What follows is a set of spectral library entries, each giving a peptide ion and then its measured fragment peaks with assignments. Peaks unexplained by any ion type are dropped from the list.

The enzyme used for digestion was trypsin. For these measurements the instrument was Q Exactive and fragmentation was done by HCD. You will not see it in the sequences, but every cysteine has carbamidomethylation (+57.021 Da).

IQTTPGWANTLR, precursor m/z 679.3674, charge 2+
(101.071,7%) = imm Q / (155.081,8%) = int PG
(159.091,8%) = imm W / (175.119,21%) = y1
(212.102,8%) = int QT-H2O / (214.155,6%) = a2
(225.123,27%) = b2-NH3 / (230.113,7%) = int QT
(242.149,63%) = b2 / (288.202,8%) = y2
(325.187,14%) = b3-H2O / (343.200,11%) = b3
(426.234,11%) = b4-H2O / (457.745,16%) = y8(2+)
(574.330,12%) = y5 / (760.406,6%) = y6
(817.429,12%) = y7 / (897.459,6%) = y8-NH3
(914.483,100%) = y8 / (1015.531,15%) = y9
(1116.579,53%) = y10
Conf.: 99%

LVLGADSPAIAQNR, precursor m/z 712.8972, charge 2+
(175.119,52%) = y1 / (185.165,100%) = a2
(213.159,94%) = b2 / (242.149,24%) = int LGA
(357.177,19%) = int LGAD / (488.258,37%) = y4
(769.430,81%) = y7 / (856.463,61%) = y8
(971.491,40%) = y9 / (1042.527,14%) = y10
(1099.548,65%) = y11 / (1212.633,29%) = y12
Conf.: 99%

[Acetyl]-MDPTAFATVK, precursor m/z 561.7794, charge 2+
(84.081,49%) = imm K-NH3 / (104.053,100%) = imm M
(120.081,70%) = imm F / (129.102,93%) = y1-H2O
(130.086,22%) = y1-NH3 / (146.063,46%) = a1
(147.113,43%) = y1 / (174.058,49%) = b1
(270.145,26%) = int PTA / (417.738,23%) = y8(2+)
(636.371,25%) = y6 / (737.419,20%) = y7
Conf.: 99%

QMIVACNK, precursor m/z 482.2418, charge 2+
(72.081,51%) = imm V / (84.045,11%) = imm Q-NH3
(84.081,18%) = imm K-NH3 / (86.097,100%) = imm L/I
(101.071,9%) = a1 / (129.102,35%) = y1-H2O
(130.086,10%) = y1-NH3 / (133.043,8%) = imm C(cam)
(147.112,15%) = y1 / (232.111,10%) = a2
(242.096,21%) = b2-H2O / (261.155,17%) = y2
(355.179,7%) = b3-H2O / (421.185,12%) = y3
(454.247,7%) = b4-H2O / (473.236,12%) = p-H2O(2+)
(492.223,30%) = y4 / (591.292,17%) = y5
(704.372,11%) = y6
Conf.: 99%

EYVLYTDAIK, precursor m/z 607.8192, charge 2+
(84.045,18%) = imm E-H2O / (84.081,29%) = imm K-NH3
(86.097,100%) = imm L/I / (102.055,26%) = a1
(129.102,66%) = y1-H2O / (130.086,19%) = y1-NH3
(136.076,56%) = imm Y / (147.113,38%) = y1
(265.118,47%) = a2 / (275.102,9%) = b2-H2O
(293.113,23%) = b2 / (331.233,9%) = y3
(374.171,11%) = b3-H2O / (451.180,9%) = int YTDA
(547.309,13%) = y5 / (710.371,26%) = y6
(823.453,20%) = y7
Conf.: 99%